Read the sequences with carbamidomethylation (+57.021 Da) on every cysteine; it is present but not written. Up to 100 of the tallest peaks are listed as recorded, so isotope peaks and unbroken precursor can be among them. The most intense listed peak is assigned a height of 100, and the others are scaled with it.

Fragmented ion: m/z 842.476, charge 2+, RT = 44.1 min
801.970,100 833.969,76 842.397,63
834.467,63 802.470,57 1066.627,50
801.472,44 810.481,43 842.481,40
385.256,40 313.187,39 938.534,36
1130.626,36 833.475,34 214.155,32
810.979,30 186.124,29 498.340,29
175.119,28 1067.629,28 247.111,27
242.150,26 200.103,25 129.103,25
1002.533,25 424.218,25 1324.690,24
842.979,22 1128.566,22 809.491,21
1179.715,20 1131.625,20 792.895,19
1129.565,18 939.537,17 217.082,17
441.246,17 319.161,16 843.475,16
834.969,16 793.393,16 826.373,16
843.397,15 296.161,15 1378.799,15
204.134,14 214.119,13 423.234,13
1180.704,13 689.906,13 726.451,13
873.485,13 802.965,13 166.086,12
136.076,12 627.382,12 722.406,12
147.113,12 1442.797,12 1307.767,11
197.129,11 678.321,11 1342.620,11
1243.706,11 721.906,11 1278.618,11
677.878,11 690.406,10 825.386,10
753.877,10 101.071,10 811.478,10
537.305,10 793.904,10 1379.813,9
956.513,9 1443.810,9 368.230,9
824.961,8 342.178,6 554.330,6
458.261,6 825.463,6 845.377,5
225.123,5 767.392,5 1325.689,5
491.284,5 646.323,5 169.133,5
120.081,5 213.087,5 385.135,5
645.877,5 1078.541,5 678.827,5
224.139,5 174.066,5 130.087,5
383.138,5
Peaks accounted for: 101.071 -> a1 | 175.119 -> y1 | 214.155 -> a2 | 224.139 -> b2-18 | 225.123 -> b2-17 | 242.150 -> b2 | 296.161 -> b3-17 | 313.187 -> b3 | 368.230 -> y3-17 | 385.256 -> y3 | 423.234 -> b4-18 | 424.218 -> b4-17 | 441.246 -> b4 | 498.340 -> y4 | 537.305 -> b5-17 | 554.330 -> b5 | 627.382 -> y5 | 677.878 -> y11-17^2 | 689.906 -> y12-64^2 | 690.406 -> y12-64^2 13C | 721.906 -> y12^2 | 722.406 -> y12^2 13C | 726.451 -> y6 | 809.491 -> y7-64 | 810.481 -> precursor-64^2 | 810.979 -> precursor-64^2 13C | 811.478 -> precursor-64^2 13C2 | 833.475 -> precursor-18^2 | 833.969 -> precursor-17^2 | 834.467 -> precursor-17^2 13C | 834.969 -> precursor-17^2 13C2 | 842.481 -> precursor^2 | 842.979 -> precursor^2 13C | 843.475 -> precursor^2 13C2 | 873.485 -> y7 | 938.534 -> y8-64 | 939.537 -> y8-64 13C | 1002.533 -> y8 | 1066.627 -> y9-64 | 1067.629 -> y9-64 13C | 1130.626 -> y9 | 1131.625 -> y9 13C | 1179.715 -> y10-64 | 1243.706 -> y10 | 1307.767 -> y11-64 | 1378.799 -> y12-64 | 1379.813 -> y12-64 13C | 1442.797 -> y12 | 1443.810 -> y12 13C
Sequences that fit: {"QLAQIKEM[Oxidation]VELPLR": "firm, 99%"}
Molecular formula: C74H130N20O22S | Calculated monoisotopic mass: 1682.9389 Da | Backbone bonds with an ion: 11 of 13 | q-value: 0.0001 | Residues the ladder does not order: Q1-L2, P12-L13

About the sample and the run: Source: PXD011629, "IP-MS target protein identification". Sample conditions: material: SDS-PAGE gel band of immunoprecipitate; treatment: immunoprecipitation with monoclonal antibody; extract: antibody pull-down, in-gel digest. Protein digestion was performed with trypsin. Ions fragmented via HCD.